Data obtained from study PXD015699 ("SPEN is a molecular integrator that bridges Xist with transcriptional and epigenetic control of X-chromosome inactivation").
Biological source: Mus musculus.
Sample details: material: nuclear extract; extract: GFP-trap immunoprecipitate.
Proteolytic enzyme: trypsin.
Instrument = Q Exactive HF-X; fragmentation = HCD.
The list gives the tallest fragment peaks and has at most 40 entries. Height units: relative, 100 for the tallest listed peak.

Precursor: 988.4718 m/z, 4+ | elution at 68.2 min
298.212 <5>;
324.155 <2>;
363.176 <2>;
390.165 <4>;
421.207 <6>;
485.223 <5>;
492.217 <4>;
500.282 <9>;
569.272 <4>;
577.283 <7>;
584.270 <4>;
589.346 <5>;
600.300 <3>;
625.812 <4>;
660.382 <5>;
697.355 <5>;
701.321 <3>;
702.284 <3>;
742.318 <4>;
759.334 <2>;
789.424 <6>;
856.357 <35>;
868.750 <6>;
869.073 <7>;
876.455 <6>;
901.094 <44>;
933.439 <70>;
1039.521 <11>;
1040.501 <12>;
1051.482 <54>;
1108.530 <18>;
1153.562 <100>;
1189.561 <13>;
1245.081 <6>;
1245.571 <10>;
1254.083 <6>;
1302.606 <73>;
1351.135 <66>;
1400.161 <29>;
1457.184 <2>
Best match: LALPGHAESYNPPPEYLPTEEERSAWMQQEPVER (confidence 90%)
Formula: C175H260N46O57S | Calculated monoisotopic mass: 3949.8581 Da | Intensity explained: 81% | Backbone bonds with an ion: 13 of 33 | Observed mass: 3949.858 Da | Stretches of unproven order: L1-L3, P4-H6, Y16-L17, P18-E30, P31-R34
Fragment assignments: 1153.56 b11, 1302.61 y21++, 933.44 y23+++, 1351.14 y22++, 1051.48 y17++, 901.09 y22+++, 1189.56 y19++, 1039.52 b10, 1245.57 y20-NH3++, 500.28 y4, 577.28 b11++, 1254.08 y20++, 421.21 internal PPPE, 876.46 b9, 1245.08 y20-H2O++, 789.42 b8, 660.38 b7, 589.35 b6, 298.21 b3, 697.36 internal PPPEYL, 625.81 b12++, 492.22 internal PGHAE, 584.27 internal PPPEY, 390.17 internal PEY, 701.32 y17+++, 600.30 internal PPEYL, 363.18 internal PGHA, 324.16 internal PPE